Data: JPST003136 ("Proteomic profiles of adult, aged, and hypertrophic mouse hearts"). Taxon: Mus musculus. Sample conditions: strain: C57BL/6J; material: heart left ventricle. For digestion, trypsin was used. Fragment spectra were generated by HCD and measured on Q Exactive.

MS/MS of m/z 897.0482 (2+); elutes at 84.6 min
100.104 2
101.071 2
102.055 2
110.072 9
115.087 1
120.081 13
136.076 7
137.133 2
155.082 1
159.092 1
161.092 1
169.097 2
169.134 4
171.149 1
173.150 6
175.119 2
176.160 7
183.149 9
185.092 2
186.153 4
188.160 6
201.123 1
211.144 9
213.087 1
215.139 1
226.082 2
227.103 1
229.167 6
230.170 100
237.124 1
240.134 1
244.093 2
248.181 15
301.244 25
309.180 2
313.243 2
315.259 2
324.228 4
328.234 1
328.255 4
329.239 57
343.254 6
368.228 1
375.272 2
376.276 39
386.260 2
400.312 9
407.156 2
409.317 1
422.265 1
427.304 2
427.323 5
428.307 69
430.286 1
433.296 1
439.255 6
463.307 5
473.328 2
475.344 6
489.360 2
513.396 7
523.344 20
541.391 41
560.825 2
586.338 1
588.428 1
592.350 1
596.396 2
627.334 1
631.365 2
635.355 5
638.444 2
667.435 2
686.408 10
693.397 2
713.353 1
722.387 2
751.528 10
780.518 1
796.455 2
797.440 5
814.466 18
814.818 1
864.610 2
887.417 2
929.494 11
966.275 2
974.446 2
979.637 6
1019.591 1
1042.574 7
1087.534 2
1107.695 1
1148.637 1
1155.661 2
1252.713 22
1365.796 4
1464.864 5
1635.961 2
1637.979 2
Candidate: (tmt)-VVLPLIDQYFK(tmt)
Confidence: 0.90
PTMs: a TMT 6/10/11-plex tag on the N-terminus and a TMT 6/10/11-plex tag on K11; Molecular formula: C82[13C]8H143N15[15N]2O20; Monoisotopic mass: 1792.0904 Da; Mass error: -4.8 ppm; Intensity explained: 76%; Bonds covered: 10 of 10; Protein: Ryanodine receptor 2 (Ryr2, E9Q401); Location: 2965-2975; Organism: Mus musculus; Measured neutral mass: 1792.082 Da
Identified fragments: y(1) = 376.28, y(2) = 523.34, y(3) = 686.41, y(4) = 814.47, y(5) = 929.49, y(6) = 1042.57, y(7) = 1155.66, y(8) = 1252.71, y(9) = 1365.80, y(10) = 1464.86, b(1) = 329.24, b(2) = 428.31, b(3) = 541.39, b(4) = 638.44, b(5) = 751.53, b(6) = 864.61, b(7) = 979.64, b(8) = 1107.70, y(4)-H2O = 796.46, y(4)-NH3 = 797.44, a(1) = 301.24, a(2) = 400.31, a(3) = 513.40, int LP-CO = 183.15, int LP = 211.14, int DQ = 244.09, int LPL = 324.23, int DQY = 407.16, int PLID = 439.26, immonium Q = 101.07, immonium F = 120.08, immonium Y = 136.08, intact tag = 230.17